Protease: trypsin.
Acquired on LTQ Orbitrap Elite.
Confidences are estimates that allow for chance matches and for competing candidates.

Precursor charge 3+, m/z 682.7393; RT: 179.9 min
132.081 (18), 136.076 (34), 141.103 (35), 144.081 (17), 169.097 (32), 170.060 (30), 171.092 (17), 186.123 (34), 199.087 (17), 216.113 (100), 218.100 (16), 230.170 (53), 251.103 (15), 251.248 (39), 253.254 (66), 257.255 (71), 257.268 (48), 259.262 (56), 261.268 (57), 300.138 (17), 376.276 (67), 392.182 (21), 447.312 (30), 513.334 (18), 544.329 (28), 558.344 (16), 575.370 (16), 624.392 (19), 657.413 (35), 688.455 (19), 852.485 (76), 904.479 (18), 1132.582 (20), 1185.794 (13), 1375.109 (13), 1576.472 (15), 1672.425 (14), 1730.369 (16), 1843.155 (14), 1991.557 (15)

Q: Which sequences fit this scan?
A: [TMT6plex]-LNSLC[Carbamidomethyl]SVEILLQAK[TMT6plex]
Estimated confidence: 99%

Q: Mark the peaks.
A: 230.170 tag ion | 376.276 y1 | 447.312 y2 | 513.334 y7-H2O++ | 544.329 b3 | 558.344 y3-NH3 | 575.370 y3 | 657.413 b4 | 688.455 y4 | 852.485 y13++ | 904.479 b6 | 1132.582 b8

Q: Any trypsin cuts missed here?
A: There are none.